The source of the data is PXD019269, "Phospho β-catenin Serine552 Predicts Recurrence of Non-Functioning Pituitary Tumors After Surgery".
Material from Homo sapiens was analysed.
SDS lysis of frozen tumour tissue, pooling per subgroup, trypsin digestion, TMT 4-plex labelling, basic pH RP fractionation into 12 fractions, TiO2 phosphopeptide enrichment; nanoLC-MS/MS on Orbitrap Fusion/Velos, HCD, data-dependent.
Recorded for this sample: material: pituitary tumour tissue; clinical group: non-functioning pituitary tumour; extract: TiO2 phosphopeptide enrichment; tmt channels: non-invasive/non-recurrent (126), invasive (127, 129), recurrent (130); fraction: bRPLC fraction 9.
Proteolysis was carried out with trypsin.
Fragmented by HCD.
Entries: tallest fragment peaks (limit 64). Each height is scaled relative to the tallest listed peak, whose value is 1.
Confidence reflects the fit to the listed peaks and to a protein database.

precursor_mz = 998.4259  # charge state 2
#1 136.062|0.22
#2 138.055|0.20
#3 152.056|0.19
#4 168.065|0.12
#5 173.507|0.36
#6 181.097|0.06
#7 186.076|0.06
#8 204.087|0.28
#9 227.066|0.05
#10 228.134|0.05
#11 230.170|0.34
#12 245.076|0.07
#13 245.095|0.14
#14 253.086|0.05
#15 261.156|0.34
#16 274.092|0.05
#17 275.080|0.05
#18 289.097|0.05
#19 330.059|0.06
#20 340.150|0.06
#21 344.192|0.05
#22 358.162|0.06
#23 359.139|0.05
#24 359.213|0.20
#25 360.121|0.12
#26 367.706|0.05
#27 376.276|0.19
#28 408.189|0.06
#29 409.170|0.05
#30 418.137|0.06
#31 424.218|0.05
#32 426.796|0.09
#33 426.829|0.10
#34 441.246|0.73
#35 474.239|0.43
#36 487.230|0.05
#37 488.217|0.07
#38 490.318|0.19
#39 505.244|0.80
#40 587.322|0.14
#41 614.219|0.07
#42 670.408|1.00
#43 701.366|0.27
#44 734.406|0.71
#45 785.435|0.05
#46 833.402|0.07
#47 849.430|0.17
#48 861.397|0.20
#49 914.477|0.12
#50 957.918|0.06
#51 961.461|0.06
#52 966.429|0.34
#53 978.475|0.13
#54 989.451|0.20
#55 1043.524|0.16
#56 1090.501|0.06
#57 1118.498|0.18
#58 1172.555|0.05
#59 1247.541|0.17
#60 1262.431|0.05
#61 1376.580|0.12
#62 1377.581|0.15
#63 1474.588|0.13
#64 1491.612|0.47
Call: EDLNC[Carbamidomethyl]QEEEDPM[Oxidation]NK[TMT6plex]
Chance of being right: 85%
Runners-up: EDLNC[Carbamidomethyl]QEEEDP[Oxidation]MNK[TMT6plex] (prob. 10%)
The fragments leave the site open.
Explained intensity: 34% | Bonds covered: 7 of 13 | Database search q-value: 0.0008 | Protein: Eukaryotic translation initiation factor 3 subunit G (EIF3G, O75821) | Protein positions: 135-148 | Organism: Homo sapiens
Marked peaks, taking the likeliest candidate: y1 +K[TMT6plex] at 376.276, y2 +N at 490.318, y4 +PM[Oxidation] at 734.406, y5 +D at 849.430, y6 +E at 978.475, b2 +ED at 245.076, b3 +L at 358.162, y4-CH4SO at 670.408, y5-CH4SO at 785.435, y6-CH4SO at 914.477, y7-CH4SO at 1043.524, y7-NH3 at 1090.501, y8-CH4SO at 1172.555, b2-H2O at 227.066, b3-H2O at 340.150, b5-H2O at 614.219, precursor-CH4SO²⁺ at 966.429, intact tag at 230.170